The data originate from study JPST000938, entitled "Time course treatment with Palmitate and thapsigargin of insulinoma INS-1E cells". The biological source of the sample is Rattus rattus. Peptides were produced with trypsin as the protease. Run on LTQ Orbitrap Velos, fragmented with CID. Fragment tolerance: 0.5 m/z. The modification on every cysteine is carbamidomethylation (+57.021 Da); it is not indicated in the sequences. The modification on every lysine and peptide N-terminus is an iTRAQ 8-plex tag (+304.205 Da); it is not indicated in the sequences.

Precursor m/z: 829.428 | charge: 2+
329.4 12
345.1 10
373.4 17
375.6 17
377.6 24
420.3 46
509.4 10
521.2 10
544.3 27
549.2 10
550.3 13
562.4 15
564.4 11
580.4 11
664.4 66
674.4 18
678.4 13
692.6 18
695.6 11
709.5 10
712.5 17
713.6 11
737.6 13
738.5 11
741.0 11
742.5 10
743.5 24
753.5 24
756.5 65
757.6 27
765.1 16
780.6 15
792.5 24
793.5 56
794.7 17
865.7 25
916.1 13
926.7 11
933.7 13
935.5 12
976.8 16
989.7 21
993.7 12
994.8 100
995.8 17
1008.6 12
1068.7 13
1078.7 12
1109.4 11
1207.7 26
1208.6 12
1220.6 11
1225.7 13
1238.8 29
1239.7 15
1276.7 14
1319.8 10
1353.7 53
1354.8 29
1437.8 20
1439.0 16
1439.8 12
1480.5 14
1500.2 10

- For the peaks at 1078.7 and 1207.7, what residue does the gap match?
  It works out to 129.0, which fits glutamate (E) (residue mass 129.0).

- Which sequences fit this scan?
    DEDEREEK (confident, 99%)

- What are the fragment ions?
  580.4 is y2 +EK, 709.5 is y3 +E, 865.7 is y4 +R, 994.8 is y5 +E, 1238.8 is y7 +ED, 420.3 is b1 +D, 664.4 is b3 +ED, 793.5 is b4 +E, 1078.7 is b6 +RE, 1207.7 is b7 +E, 995.8 is y5 isotope, 1208.6 is b7 isotope, 1239.7 is y7 isotope

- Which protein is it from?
  DNA (cytosine-5)-methyltransferase 1 (Dnmt1, Q9Z330, Rattus norvegicus), residues 312 to 319.